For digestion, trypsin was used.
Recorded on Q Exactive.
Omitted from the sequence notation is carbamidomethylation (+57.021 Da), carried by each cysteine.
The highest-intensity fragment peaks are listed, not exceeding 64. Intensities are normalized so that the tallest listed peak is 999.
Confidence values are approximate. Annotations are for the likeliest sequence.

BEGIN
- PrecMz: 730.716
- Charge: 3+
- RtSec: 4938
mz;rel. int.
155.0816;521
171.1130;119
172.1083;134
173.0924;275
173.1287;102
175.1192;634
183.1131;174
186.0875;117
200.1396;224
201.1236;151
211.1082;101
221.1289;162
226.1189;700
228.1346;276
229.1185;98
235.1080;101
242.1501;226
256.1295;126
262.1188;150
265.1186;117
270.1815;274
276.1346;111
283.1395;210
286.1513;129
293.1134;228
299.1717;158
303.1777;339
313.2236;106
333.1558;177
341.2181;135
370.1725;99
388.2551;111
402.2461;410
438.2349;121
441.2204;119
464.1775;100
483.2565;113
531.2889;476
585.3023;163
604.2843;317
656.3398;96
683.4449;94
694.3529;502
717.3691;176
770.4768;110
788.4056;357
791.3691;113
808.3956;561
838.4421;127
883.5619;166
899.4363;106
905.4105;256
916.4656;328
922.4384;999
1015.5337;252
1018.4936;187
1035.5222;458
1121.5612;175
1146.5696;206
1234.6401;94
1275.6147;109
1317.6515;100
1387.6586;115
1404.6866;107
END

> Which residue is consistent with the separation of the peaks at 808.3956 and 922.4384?
The separation is 114.0428, consistent with asparagine (N) at residue mass 114.0429.

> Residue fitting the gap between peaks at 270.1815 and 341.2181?
The gap is 71.0366, which matches alanine (A), residue mass 71.0371.

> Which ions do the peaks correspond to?
155.0816 -> int GP; 171.1130 -> int GL; 173.1287 -> int LS-CO; 175.1192 -> y1; 183.1131 -> int LS-H2O; 186.0875 -> int NA; 200.1396 -> int LN-CO; 201.1236 -> int LS; 211.1082 -> int EV-H2O; 226.1189 -> int PQ; 228.1346 -> int LN; 229.1185 -> int EV; 242.1501 -> int QL; 262.1188 -> int FN; 265.1186 -> int YE-CO; 270.1815 -> b3; 283.1395 -> int GPQ; 286.1513 -> y2-NH3; 293.1134 -> int YE; 299.1717 -> int NAL; 303.1777 -> y2; 313.2236 -> a4; 333.1558 -> int AFN; 341.2181 -> b4; 370.1725 -> int SGPQ; 402.2461 -> y3; 531.2889 -> y4; 585.3023 -> b6-NH3; 656.3398 -> b7-NH3; 694.3529 -> y5; 791.3691 -> y6-NH3; 808.3956 -> y6; 905.4105 -> y7-NH3; 916.4656 -> y16-H2O++; 922.4384 -> y7; 1018.4936 -> y8-NH3; 1035.5222 -> y8; 1317.6515 -> y11; 1387.6586 -> y12-NH3; 1404.6866 -> y12

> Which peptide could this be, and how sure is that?
VGLAFNALSGPQLNNYEVQR - almost certain, 99%

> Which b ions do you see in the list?
b3 and b4.

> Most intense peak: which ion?
m/z 922.4384 represents y7, namely the last 7 residues (NNYEVQR), charge 1+.